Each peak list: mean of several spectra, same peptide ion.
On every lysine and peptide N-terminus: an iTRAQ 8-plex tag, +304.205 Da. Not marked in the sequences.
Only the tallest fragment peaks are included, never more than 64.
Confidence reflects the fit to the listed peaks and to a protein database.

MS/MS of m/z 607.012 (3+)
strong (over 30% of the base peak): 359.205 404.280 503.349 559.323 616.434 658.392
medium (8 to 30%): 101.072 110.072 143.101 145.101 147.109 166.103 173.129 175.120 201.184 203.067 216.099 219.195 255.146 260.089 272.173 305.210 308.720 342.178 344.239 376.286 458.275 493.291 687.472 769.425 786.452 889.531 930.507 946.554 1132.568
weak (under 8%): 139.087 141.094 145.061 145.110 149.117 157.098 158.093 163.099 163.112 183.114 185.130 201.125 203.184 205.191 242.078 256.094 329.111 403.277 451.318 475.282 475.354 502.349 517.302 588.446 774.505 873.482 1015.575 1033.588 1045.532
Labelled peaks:
immonium Q 101.072
internal GS 145.061
y1-17 158.093
internal VT-28 173.129
y1 175.120
internal VT-18 183.114
internal LA 185.130
internal VT 201.125
internal SN[Deamidated] 203.067
internal SQ 216.099
internal SN[Deamidated]G-18 242.078
y2-17 255.146
internal SN[Deamidated]G 260.089
y2 272.173
cleaved tag 305.210
y3-17 342.178
y3 359.205
a1 376.286
b1 404.280
y4 458.275
a2 475.354
b2 503.349
y5 559.323
a3 588.446
b3 616.434
y6 658.392
b4 687.472
y7-17 769.425
b5 774.505
y7 786.452
y8 873.482
b6 889.531
y9 930.507
b7 946.554
b8-18 1015.575
b8 1033.588
y10 1045.532
y11 1132.568
Proposed sequence: VVLASN[Deamidated]GSQVTVSPR (confident)
Modified residues: deamidation on N6
Formula: C71[13C]7H135N22[15N]O26
Backbone bonds with an ion: 14 of 14
Protein: Outer membrane lipoprotein SlyB (slyB, P0A905)
Species: Escherichia coli
Residues the ladder does not order: none

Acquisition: The origin of the sample is Escherichia coli. Fragmented using HCD.